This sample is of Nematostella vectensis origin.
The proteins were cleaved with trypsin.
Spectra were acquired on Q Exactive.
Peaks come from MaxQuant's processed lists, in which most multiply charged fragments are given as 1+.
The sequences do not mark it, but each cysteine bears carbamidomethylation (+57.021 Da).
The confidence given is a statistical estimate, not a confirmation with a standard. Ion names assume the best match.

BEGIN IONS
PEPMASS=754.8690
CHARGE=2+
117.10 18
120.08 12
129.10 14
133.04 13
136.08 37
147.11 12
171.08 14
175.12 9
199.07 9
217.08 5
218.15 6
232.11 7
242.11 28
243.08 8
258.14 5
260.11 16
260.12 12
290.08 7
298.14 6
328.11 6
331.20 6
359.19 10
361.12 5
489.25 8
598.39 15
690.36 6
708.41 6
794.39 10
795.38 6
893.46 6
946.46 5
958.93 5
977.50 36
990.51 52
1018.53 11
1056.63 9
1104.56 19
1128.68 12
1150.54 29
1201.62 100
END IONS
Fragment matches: 120.08 = imm F, 129.10 = y1-H2O, 133.04 = imm C(cam), 147.11 = y1, 171.08 = b2-H2O, 242.11 = b3-H2O, 260.12 = b3, 331.20 = a4, 359.19 = b4, 794.39 = y8, 893.46 = y9, 990.51 = y10, 1150.54 = y11
Shortlist:
* STAVCPVGGPFASMK - 90%
Calculated mass: 1507.7163 Da | Precursor mass error: +4.7 ppm | Share of listed intensity explained: 36% | Cleavages seen: 6 of 14 | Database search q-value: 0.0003 | Protein: Uncharacterized protein (NEMVEDRAFT_v1g162091, A7RRZ1) | Organism: Nematostella vectensis | Measured neutral mass: 1507.723 Da | Residues whose order the peaks leave open: S1-A3, G8-M14